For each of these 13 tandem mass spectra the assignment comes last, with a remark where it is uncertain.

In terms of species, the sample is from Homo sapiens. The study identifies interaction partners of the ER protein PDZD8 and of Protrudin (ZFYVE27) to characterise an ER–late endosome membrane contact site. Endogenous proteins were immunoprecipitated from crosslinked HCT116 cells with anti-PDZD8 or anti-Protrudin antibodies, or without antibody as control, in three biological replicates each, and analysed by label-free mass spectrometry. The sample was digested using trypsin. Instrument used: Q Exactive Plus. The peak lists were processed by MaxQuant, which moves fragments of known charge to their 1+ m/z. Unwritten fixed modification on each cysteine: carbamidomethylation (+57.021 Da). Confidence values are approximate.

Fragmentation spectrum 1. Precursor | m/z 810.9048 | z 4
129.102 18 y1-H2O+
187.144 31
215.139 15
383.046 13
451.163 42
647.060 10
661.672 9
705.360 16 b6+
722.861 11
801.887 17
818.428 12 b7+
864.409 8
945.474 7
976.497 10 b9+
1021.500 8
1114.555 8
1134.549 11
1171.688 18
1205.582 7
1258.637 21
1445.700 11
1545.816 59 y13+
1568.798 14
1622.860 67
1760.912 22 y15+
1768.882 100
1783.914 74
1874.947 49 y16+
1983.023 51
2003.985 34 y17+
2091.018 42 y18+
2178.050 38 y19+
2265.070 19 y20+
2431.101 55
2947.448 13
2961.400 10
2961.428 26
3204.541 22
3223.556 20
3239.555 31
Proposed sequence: NSDKFLLGTSSSENSQPAHLHELLCSLQK
Estimated probability: 90%
Close rivals: none found
Precursor mass error: +0.6 ppm
Share of listed intensity explained: 30%
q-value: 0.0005
Residues the ladder does not order: N1-L6, G8-T9, S15-Q16, P17-K29

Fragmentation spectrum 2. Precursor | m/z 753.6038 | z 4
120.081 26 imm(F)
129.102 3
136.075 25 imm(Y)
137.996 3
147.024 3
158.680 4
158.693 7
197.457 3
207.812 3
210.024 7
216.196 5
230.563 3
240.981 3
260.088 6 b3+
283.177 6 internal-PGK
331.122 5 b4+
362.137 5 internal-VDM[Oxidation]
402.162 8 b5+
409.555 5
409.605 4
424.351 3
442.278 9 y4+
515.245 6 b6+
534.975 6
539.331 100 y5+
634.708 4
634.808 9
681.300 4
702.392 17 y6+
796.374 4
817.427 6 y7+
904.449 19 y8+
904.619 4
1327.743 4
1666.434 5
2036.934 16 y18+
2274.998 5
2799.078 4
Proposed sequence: SGDAAIVDM[Oxidation]VPGKPMCVESFSDYPPLGR
Estimated probability: 65%
Close rivals: SGDAAIVDMVPGKPM[Oxidation]CVESFSDYPPLGR (20%)

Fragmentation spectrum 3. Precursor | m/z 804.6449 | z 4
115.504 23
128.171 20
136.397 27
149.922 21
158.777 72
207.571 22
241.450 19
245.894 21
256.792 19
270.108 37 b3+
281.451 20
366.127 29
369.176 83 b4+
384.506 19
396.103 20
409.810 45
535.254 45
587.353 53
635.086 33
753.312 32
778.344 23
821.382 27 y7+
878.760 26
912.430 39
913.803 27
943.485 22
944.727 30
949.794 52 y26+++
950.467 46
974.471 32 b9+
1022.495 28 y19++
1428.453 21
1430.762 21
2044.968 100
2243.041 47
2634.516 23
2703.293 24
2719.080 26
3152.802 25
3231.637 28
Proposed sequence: DPGVITYDLPTPPGEKKDVSGPMPDSYSPR
Estimated probability: 60%
Close rivals: something else (40%)

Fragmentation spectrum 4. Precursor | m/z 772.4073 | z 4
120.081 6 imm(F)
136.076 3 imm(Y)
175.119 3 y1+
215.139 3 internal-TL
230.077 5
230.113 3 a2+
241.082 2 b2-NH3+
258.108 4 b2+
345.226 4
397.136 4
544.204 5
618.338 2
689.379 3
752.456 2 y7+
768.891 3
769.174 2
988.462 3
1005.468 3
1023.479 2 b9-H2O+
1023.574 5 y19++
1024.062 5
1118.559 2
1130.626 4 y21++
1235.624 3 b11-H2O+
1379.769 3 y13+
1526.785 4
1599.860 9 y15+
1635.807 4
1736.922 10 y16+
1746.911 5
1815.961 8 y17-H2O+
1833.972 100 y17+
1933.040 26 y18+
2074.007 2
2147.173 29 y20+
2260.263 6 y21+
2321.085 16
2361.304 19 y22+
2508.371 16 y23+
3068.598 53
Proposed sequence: QESSFFTLTIVPHGYTEVANIPVARPGR
Estimated probability: 90%
Close rivals: none found
Precursor mass error: +0.5 ppm
Share of listed intensity explained: 68%
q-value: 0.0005
Residues the ladder does not order: Q1-E2, S3-F5, G14-Y15, T16-I21, P22-G27

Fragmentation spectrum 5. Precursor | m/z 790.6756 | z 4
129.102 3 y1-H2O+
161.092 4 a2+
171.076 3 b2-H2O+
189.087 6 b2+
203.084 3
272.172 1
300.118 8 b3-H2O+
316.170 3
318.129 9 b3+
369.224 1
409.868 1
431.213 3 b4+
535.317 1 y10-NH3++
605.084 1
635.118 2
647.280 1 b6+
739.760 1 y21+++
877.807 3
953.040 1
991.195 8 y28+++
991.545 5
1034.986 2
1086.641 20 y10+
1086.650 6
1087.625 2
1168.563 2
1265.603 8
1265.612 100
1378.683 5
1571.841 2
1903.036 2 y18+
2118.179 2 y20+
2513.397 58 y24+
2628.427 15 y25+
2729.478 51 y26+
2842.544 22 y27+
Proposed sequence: TSEITDPAQVSKPTQGSAFKPPVPPRPQAK
Estimated probability: 90%
Close rivals: none found
Precursor mass error: +0.3 ppm
Share of listed intensity explained: 59%
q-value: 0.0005
Residues the ladder does not order: T1-S2, P7-Q9, S11-K12, P13-K20, P21-K30

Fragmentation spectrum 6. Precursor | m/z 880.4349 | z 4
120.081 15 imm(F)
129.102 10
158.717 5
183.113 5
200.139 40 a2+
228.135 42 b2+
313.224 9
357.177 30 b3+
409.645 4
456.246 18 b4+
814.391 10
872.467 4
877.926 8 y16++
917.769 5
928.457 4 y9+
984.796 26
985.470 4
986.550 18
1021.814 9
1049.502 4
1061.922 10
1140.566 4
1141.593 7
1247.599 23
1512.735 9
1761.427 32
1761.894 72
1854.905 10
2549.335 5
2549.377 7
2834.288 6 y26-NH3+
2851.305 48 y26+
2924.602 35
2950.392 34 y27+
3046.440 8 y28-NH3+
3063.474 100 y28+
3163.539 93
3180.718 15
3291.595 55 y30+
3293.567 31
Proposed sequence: NLEVIVTNGYDKDGFVQDIQNDIHASSSLNGR
Estimated probability: 60%
Close rivals: something else (40%)

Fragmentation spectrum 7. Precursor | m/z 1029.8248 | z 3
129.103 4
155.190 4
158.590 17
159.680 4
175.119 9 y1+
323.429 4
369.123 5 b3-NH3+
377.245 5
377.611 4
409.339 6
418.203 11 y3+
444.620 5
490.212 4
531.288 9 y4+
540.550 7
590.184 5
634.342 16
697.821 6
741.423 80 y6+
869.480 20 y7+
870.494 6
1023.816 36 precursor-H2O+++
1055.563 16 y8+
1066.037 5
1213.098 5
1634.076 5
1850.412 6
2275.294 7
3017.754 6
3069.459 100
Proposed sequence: QPCASQSSLKDINWDSSQWQPLIQDR
Estimated probability: 60%
Close rivals: something else (40%)

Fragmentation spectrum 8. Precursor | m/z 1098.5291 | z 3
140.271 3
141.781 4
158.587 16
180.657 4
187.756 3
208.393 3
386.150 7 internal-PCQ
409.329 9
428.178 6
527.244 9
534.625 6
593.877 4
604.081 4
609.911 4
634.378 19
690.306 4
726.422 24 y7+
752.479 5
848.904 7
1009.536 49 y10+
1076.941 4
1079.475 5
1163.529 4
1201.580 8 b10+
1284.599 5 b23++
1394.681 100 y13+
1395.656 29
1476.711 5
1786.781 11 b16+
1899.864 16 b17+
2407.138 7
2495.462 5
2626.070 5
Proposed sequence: VNEDTMELIRGPDGVCIPCQPGEPGQLVGR
Estimated probability: 60%
Close rivals: something else (40%)

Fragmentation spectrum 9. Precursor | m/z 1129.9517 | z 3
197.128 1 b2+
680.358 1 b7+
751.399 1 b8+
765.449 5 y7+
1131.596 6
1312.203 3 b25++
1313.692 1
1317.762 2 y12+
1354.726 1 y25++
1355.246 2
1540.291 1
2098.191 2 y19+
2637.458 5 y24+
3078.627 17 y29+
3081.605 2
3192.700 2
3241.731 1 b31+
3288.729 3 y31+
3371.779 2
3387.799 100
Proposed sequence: VPLPSADAPNQAEPDVLVEKPEKVVPPPLVDK
Estimated probability: 90%
Close rivals: none found
Precursor mass error: -0.1 ppm
Share of listed intensity explained: 27%
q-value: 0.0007
Residues the ladder does not order: P4-D7, P9-E13, P14-K20, P21-V25, P26-D31

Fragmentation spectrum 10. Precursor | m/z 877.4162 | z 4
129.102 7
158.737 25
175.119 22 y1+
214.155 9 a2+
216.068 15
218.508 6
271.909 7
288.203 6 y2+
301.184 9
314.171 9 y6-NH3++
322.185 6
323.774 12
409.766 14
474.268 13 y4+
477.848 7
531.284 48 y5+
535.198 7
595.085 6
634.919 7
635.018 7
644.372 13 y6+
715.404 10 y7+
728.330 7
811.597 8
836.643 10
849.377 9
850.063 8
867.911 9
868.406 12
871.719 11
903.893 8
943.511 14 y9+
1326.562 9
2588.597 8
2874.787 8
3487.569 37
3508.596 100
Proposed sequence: QINGATCSIEEEKESEASTPTATEVEALGGELR
Estimated probability: 60%
Close rivals: something else (40%)

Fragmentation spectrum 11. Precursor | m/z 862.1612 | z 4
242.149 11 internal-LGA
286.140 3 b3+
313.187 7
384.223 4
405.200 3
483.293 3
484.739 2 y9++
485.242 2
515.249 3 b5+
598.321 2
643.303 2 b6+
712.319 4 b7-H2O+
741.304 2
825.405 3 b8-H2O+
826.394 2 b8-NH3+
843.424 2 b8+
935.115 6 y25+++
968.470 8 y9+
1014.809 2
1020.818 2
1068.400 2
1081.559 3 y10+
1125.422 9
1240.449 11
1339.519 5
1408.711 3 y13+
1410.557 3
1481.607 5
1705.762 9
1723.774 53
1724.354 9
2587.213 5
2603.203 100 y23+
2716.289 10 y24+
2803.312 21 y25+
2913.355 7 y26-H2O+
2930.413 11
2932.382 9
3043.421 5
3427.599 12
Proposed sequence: LGDTQQSIPGNEERFDSYPMVLGAQHFHSGK
Estimated probability: 90%
Close rivals: none found
Precursor mass error: -0.0 ppm
Share of listed intensity explained: 52%
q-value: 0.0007
Residues the ladder does not order: L1-D3, T4-Q5, P9-Y18, P19-V21, G23-K31

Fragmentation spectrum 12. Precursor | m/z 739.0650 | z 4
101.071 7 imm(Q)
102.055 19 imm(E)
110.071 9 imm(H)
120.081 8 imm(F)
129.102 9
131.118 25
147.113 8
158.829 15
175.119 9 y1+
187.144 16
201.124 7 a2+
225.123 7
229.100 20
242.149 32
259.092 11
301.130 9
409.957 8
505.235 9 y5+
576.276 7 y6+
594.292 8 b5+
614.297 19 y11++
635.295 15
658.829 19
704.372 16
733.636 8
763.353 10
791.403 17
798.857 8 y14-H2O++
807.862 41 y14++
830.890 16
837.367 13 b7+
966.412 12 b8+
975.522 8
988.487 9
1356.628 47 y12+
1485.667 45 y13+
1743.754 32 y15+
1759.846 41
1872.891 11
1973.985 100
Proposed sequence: DLIHDQDEDEEEEEGQRFYAGGSER
Estimated probability: 90%
Close rivals: none found
Precursor mass error: +0.9 ppm
Share of listed intensity explained: 41%
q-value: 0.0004
Residues the ladder does not order: D1-D5, Q6-D7, D9-E10, G15-Y19, G21-E24

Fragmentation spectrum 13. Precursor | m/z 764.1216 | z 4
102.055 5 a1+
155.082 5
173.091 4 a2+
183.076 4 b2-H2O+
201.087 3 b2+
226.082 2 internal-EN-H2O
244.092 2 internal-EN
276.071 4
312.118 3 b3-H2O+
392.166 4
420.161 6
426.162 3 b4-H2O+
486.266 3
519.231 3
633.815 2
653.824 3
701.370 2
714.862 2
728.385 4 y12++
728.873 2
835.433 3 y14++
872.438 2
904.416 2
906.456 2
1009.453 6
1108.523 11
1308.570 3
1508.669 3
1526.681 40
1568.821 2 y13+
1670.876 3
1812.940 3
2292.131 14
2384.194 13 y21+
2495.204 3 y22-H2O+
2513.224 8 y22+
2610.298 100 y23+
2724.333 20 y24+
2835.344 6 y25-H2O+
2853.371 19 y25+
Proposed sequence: EAENPEGEEKEAATLEVERPLPMEVEK
Estimated probability: 90%
Close rivals: none found
Precursor mass error: +0.9 ppm
Share of listed intensity explained: 62%
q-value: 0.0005
Residues the ladder does not order: E1-A2, G7-A13, E16-K27